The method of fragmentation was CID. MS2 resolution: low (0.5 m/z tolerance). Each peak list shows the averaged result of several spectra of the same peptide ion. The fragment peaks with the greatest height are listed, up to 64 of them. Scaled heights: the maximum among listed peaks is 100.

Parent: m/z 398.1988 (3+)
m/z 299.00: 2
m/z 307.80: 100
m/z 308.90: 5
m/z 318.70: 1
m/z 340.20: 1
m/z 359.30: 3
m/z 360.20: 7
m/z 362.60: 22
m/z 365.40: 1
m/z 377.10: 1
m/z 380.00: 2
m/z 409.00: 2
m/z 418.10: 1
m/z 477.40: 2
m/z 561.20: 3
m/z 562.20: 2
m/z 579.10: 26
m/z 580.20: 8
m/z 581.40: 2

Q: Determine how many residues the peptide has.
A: Residue count: 10.

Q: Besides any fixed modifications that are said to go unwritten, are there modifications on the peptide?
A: Yes, it carries cyclisation to pyroglutamate on Q1.

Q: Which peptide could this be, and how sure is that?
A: Q[Gln->pyro-Glu]QHSDVRPSR
Confidence: 99%
Could also be: none found

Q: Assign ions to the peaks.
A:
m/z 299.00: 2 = ?
m/z 307.80: 100 = y5++
m/z 308.90: 5 = ?
m/z 318.70: 1 = ?
m/z 340.20: 1 = ?
m/z 359.30: 3 = y3+
m/z 360.20: 7 = b3-NH3+
m/z 362.60: 22 = ?
m/z 365.40: 1 = ?
m/z 377.10: 1 = ?
m/z 380.00: 2 = ?
m/z 409.00: 2 = ?
m/z 418.10: 1 = ?
m/z 477.40: 2 = y8++
m/z 561.20: 3 = b5-H2O+
m/z 562.20: 2 = ?
m/z 579.10: 26 = b5+
m/z 580.20: 8 = b5+ isotope
m/z 581.40: 2 = ?

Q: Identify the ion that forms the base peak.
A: m/z 307.80 is y5++: the last 5 residues (VRPSR), charge 2+.

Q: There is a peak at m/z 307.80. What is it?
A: The ion at m/z 307.80 is y5++, corresponding to the last 5 residues (VRPSR), charge 2+.